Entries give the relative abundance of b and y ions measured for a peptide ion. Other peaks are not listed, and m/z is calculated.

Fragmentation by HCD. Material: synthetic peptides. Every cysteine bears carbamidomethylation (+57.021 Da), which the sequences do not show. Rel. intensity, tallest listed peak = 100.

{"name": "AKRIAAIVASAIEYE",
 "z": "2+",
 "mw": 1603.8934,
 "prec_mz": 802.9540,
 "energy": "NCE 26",
 "ions": [[148.060, 18, "y1"], [200.139, 2, "b2"], [311.124, 53, "y2"], [356.240, 2, "b3"], [440.166, 12, "y3"], [447.798, 6, "b9(2+)"], [491.314, 14, "b10(2+)"], [526.832, 62, "b11(2+)"], [540.362, 3, "b5"], [553.250, 7, "y4"], [583.374, 44, "b12(2+)"], [611.399, 3, "b6"], [647.896, 100, "b13(2+)"], [711.320, 4, "y6"], [724.483, 18, "b7"], [729.427, 46, "b14(2+)"], [782.357, 3, "y7"], [823.551, 21, "b8"], [881.425, 3, "y8"], [894.588, 17, "b9"], [981.620, 9, "b10"], [1052.657, 28, "b11"], [1165.742, 34, "b12"], [1294.784, 32, "b13"]]}

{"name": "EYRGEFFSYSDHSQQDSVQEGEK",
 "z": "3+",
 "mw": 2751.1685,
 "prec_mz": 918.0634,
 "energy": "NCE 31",
 "ions": [[147.113, 27, "y1"], [276.155, 4, "y2"], [333.177, 35, "y3"], [462.219, 25, "y4"], [590.278, 18, "y5"], [635.278, 5, "b5"], [686.310, 24, "y12(2+)"], [689.346, 4, "y6"], [759.818, 26, "b12(2+)"], [776.378, 23, "y7"], [782.347, 5, "b6"], [803.334, 26, "b13(2+)"], [867.363, 15, "b14(2+)"], [891.405, 17, "y8"], [912.388, 100, "y16(2+)"], [929.415, 14, "b7"], [931.392, 9, "b15(2+)"], [988.906, 34, "b16(2+)"], [1016.447, 10, "b8"], [1019.464, 12, "y9"], [1032.422, 22, "b17(2+)"], [1059.456, 8, "y18(2+)"], [1081.956, 11, "b18(2+)"], [1145.985, 5, "b19(2+)"], [1147.523, 13, "y10"], [1179.510, 10, "b9"], [1210.507, 14, "b20(2+)"], [1234.555, 35, "y11"], [1266.543, 4, "b10"], [1303.539, 4, "b22(2+)"], [1381.570, 51, "b11"], [1518.628, 6, "b12"]]}

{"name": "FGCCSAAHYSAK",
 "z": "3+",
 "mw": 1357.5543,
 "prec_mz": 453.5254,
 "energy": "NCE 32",
 "ions": [[147.113, 84, "y1"], [205.097, 60, "b2"], [218.150, 38, "y2"], [303.156, 24, "y5(2+)"], [305.182, 66, "y3"], [338.674, 16, "y6(2+)"], [365.128, 23, "b3"], [374.193, 10, "y7(2+)"], [417.709, 35, "y8(2+)"], [446.165, 7, "b8(2+)"], [468.245, 95, "y4"], [497.724, 83, "y9(2+)"], [525.158, 2, "b4"], [577.740, 46, "y10(2+)"], [605.304, 69, "y5"], [606.250, 56, "y11(2+)"], [612.190, 2, "b5"], [676.341, 70, "y6"], [747.378, 56, "y7"], [834.410, 100, "y8"], [891.324, 2, "b8"], [994.441, 74, "y9"]]}

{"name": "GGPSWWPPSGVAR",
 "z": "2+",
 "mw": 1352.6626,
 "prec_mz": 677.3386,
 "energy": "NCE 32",
 "ions": [[175.119, 7, "y1"], [212.103, 2, "b3"], [299.135, 2, "b4"], [342.195, 4, "y7(2+)"], [485.214, 4, "b5"], [489.278, 1, "y5"], [586.331, 7, "y6"], [671.294, 4, "b6"], [683.383, 100, "y7"], [869.463, 40, "y8"], [1055.542, 7, "y9"], [1142.574, 4, "y10"]]}

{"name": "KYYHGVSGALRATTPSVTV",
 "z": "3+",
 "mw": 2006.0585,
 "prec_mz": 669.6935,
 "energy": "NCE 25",
 "ions": [[118.086, 6, "y1"], [219.134, 50, "y2"], [318.202, 1, "y3"], [502.287, 4, "y5"], [592.288, 1, "b4"], [603.335, 1, "y6"], [616.830, 2, "b11(2+)"], [652.349, 2, "b12(2+)"], [702.873, 6, "b13(2+)"], [753.397, 17, "b14(2+)"], [845.439, 33, "b16(2+)"], [894.973, 100, "b17(2+)"], [945.497, 16, "b18(2+)"]]}

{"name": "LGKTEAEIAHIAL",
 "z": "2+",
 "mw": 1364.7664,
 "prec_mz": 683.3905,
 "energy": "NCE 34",
 "ions": [[132.102, 23, "y1"], [171.113, 6, "b2"], [203.139, 18, "y2"], [299.208, 20, "b3"], [316.223, 6, "y3"], [400.255, 29, "b4"], [421.735, 6, "b8(2+)"], [453.282, 21, "y4"], [524.319, 14, "y5"], [525.783, 100, "b10(2+)"], [529.298, 8, "b5"], [582.325, 28, "b11(2+)"], [600.335, 12, "b6"], [617.843, 17, "b12(2+)"], [626.848, 14, "y12(2+)"], [729.378, 14, "b7"], [837.483, 14, "y8"], [842.462, 14, "b8"], [913.499, 70, "b9"], [966.525, 9, "y9"], [1050.558, 22, "b10"], [1067.573, 22, "y10"]]}

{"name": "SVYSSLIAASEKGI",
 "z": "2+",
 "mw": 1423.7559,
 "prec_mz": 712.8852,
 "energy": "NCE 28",
 "ions": [[132.102, 4, "y1"], [187.108, 58, "b2"], [189.123, 11, "y2"], [317.218, 26, "y3"], [350.171, 25, "b3"], [437.203, 9, "b4"], [446.261, 12, "y4"], [494.787, 2, "y10(2+)"], [524.235, 5, "b5"], [533.293, 43, "y5"], [604.330, 55, "y6"], [619.835, 17, "y12(2+)"], [637.319, 14, "b6"], [675.367, 100, "y7"], [750.403, 9, "b7"], [788.451, 77, "y8"], [821.440, 6, "b8"], [892.477, 4, "b9"], [901.535, 28, "y9"], [988.567, 40, "y10"], [1075.599, 61, "y11"], [1108.552, 3, "b11"], [1238.663, 62, "y12"], [1293.668, 6, "b13"]]}

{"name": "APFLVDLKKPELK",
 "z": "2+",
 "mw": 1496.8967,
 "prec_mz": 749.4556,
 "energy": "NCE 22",
 "ions": [[260.197, 89, "y2"], [429.250, 39, "b4"], [486.292, 65, "y4"], [528.318, 33, "b5"], [591.876, 32, "y10(2+)"], [614.387, 65, "y5"], [643.345, 42, "b6"], [665.411, 39, "y11(2+)"], [676.403, 100, "b12(2+)"], [713.937, 56, "y12(2+)"], [742.482, 30, "y6"], [855.566, 30, "y7"], [970.593, 55, "y8"], [1012.619, 42, "b9"], [1069.662, 46, "y9"], [1238.714, 38, "b11"]]}

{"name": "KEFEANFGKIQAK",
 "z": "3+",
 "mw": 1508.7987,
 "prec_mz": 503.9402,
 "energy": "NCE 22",
 "ions": [[147.113, 6, "y1"], [218.150, 4, "y2"], [258.145, 3, "b2"], [294.197, 1, "y5(2+)"], [322.708, 6, "y6(2+)"], [346.208, 3, "y3"], [360.172, 2, "b6(2+)"], [396.242, 9, "y7(2+)"], [405.213, 2, "b3"], [433.706, 2, "b7(2+)"], [453.264, 3, "y8(2+)"], [459.293, 16, "y4"], [462.217, 2, "b8(2+)"], [488.782, 14, "y9(2+)"], [526.264, 1, "b9(2+)"], [534.256, 5, "b4"], [553.304, 6, "y10(2+)"], [582.806, 1, "b10(2+)"], [587.388, 4, "y5"], [605.293, 5, "b5"], [626.838, 58, "y11(2+)"], [644.409, 15, "y6"], [646.835, 3, "b11(2+)"], [682.354, 17, "b12(2+)"], [691.359, 100, "y12(2+)"], [719.336, 11, "b6"], [791.477, 4, "y7"], [866.404, 2, "b7"], [923.426, 3, "b8"], [976.557, 1, "y9"], [1051.521, 1, "b9"]]}